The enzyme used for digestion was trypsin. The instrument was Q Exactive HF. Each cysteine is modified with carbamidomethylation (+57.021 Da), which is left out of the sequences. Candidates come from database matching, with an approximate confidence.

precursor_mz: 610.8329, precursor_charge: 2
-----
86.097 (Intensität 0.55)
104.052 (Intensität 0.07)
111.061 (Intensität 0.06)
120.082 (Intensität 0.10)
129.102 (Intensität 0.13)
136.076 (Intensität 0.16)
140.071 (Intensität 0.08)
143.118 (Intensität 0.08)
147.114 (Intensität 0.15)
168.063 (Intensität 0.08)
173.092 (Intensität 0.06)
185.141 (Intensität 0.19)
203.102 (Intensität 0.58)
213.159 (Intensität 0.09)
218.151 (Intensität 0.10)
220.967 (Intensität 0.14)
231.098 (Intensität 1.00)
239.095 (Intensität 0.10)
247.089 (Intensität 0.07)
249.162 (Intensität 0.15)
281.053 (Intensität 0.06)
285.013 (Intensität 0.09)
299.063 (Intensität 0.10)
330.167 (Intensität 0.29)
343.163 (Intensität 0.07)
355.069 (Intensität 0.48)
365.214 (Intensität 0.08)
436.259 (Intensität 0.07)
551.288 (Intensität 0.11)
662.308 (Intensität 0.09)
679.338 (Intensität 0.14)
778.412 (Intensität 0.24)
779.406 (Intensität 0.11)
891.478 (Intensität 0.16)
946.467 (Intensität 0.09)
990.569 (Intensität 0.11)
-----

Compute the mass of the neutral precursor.
First m/z − 1.00728, then × 2: 1219.651 Da.

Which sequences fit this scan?
TEVLVQDAFAK (confidence 0.99)

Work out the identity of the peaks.
86.097 = imm(L/I), 120.082 = imm(F), 129.102 = y1-H2O, 147.114 = y1, 203.102 = a2, 213.159 = int(VL), 218.151 = y2, 231.098 = b2, 330.167 = b3, 343.163 = int(VQD), 365.214 = y3, 436.259 = y4, 551.288 = y5, 662.308 = y6-NH3, 679.338 = y6, 778.412 = y7, 891.478 = y8, 990.569 = y9

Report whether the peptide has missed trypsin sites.
No, none.